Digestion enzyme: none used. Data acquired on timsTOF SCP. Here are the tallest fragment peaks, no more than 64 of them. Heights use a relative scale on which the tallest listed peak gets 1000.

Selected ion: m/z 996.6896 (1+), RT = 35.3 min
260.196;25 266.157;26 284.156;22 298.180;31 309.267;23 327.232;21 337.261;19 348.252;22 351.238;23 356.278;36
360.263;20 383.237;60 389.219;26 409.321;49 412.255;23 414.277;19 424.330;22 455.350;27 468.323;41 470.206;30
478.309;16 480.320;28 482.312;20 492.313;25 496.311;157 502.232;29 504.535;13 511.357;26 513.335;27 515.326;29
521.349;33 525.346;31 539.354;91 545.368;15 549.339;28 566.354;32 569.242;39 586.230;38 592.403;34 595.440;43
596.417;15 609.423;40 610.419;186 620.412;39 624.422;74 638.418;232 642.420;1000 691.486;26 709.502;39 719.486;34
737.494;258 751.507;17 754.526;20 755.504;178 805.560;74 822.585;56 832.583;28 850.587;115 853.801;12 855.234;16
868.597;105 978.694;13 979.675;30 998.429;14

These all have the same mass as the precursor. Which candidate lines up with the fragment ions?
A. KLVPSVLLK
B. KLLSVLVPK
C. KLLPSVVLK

C = KLLPSVVLK. Matched b and y ions: 7 for A, 4 for B and 9 for C.

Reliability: almost certain
Explained peaks:
m/z 260.196: y2
m/z 284.156: internal-PSV
m/z 298.180: internal-LPS
m/z 496.311: internal-PSVVL
m/z 511.357: a5
m/z 521.349: b5-H2O
m/z 539.354: b5
m/z 545.368: y5
m/z 620.412: b6-H2O
m/z 624.422: y6-H2O
m/z 638.418: b6
m/z 642.420: y6
m/z 709.502: a7
m/z 719.486: b7-H2O
m/z 737.494: b7
m/z 755.504: y7
m/z 822.585: a8
m/z 832.583: b8-H2O
m/z 850.587: b8
m/z 868.597: y8
m/z 978.694: precursor-H2O
m/z 979.675: precursor-NH3